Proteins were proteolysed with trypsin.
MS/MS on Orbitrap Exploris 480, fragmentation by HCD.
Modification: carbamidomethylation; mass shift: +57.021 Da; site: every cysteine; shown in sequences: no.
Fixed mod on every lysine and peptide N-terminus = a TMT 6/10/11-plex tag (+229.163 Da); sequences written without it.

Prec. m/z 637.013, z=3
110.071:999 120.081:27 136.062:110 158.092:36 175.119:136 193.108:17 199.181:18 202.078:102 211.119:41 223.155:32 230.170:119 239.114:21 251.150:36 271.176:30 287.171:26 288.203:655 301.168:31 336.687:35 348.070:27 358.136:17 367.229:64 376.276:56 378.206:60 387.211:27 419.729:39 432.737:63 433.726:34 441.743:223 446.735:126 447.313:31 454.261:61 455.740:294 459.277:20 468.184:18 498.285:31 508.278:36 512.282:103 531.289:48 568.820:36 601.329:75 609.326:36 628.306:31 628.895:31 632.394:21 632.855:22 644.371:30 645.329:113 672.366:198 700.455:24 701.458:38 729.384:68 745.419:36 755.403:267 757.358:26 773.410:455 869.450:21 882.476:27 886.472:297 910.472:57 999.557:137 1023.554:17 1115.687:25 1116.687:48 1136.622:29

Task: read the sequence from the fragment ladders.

With a charge of 3+, the precursor at m/z 637.013 amounts to 1908.017 Da as a neutral molecule.

y-ion ladder, read starting at the C-terminus, from H2O plus a proton (19.018):
y1 175.119: +156.101 = R
y2 288.203: +113.084 = L/I
y ion 531.289: +243.086 = maybe D + Q, or E + N, or G + W; order not shown
y ion 645.329: +114.040 = N
y ion 886.472: +241.143 = maybe L/I + Q; order not shown
y ion 999.557: +113.085 = L/I
The whole peptide (MH+) lies 909.47 above the last y ion, matching a gap of unknown composition

b series, read from the N-terminus, starting from a proton (1.007):
b1 367.229: +366.222 = H with the terminal +229.16
b2 454.261: +87.032 = S
b3 601.329: +147.068 = F
b4 672.366: +71.037 = A
b5 773.410: +101.044 = T
b6 910.472: +137.062 = H
b7 1023.554: +113.082 = L/I

What the steps support is HSFATHL(241.143 Da)N(243.086 Da)LR; they leave the rest open. Leu and Ile weigh the same, so both are written L.

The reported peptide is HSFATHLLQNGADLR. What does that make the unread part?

241.143: LQ, 241.143 by calculation
243.086: GAD, 243.086 by calculation
Peptide mass: 1908.017 Da (calculated).

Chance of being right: 0.99
Peak identities:
mz,ion
110.071,H immonium
288.203,y2
773.410,b5
886.472,y8
455.740,b6^2+
755.403,b5-H2O
672.366,b4
999.557,y9
175.119,y1
446.735,b6-H2O^2+
230.170,cleaved tag
645.329,y6
512.282,b7^2+
601.329,b3
367.229,b1
454.261,b2
378.206,b5-H2O^2+
910.472,b6
531.289,y5
211.119,int(TH-CO)
568.820,b8^2+
251.150,int(HL)
158.092,y1-NH3
745.419,a5
336.687,b4^2+
223.155,int(HL-CO)
628.306,y6-NH3
301.168,b3^2+
271.176,y2-NH3
644.371,a4
120.081,F immonium
882.476,a6
387.211,b5^2+
632.855,b9^2+
869.450,y8-NH3
239.114,int(TH)
1023.554,b7
358.136,int(NGAD)